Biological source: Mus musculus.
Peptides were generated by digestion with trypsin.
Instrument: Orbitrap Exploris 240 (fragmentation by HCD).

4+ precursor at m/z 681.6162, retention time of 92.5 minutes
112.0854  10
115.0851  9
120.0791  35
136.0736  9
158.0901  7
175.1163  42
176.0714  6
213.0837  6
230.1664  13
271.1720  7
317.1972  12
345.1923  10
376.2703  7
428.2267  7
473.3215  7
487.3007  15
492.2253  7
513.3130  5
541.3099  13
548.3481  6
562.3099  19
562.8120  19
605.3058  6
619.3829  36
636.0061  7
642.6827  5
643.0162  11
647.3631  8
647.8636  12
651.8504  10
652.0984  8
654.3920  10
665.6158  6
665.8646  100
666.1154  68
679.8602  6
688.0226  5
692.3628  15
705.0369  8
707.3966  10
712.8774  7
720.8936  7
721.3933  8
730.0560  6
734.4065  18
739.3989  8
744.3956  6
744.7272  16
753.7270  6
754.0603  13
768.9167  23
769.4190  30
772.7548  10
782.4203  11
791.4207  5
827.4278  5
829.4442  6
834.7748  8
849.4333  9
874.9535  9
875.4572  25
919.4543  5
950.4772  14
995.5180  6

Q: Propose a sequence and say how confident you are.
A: [TMT6plex]-DM[Oxidation]IITRPDIGFLRTDDAFILR
Assignment confidence: secure
Competing matches: nothing close

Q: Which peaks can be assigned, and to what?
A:
- y1, 175.1163
- y5, 619.3829
- F immonium, 120.0791
- y13^2+ 13C, 769.4190
- y13^2+, 768.9167
- y6, 734.4065
- y8, 950.4772
- b3-CH4SO, 541.3099
- intact tag, 230.1664
- a1, 317.1972
- b4-CH4SO, 654.3920
- R-NH3 immonium, 112.0854
- b1, 345.1923
- y7, 849.4333
- y15^2+, 874.9535
- y2-NH3, 271.1720
- y1-NH3, 158.0901
- b2, 492.2253
- b2-CH4SO, 428.2267
- b15^2+, 995.5180
- b3, 605.3058
- y4, 548.3481
- prec-CH4SO^4+, 665.6158

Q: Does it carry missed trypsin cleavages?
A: 1, namely after R13.

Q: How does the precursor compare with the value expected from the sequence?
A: Taking 681.6243 as the calculated m/z, the error equals -11.8 ppm.

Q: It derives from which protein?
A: Clavesin-1 (Clvs1, Q9D4C9), residues 58 to 78.

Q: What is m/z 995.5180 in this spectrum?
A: The annotation at m/z 995.5180 is b15^2+, which stands for the first 15 residues (DMIITRPDIGFLRTD), charge 2+.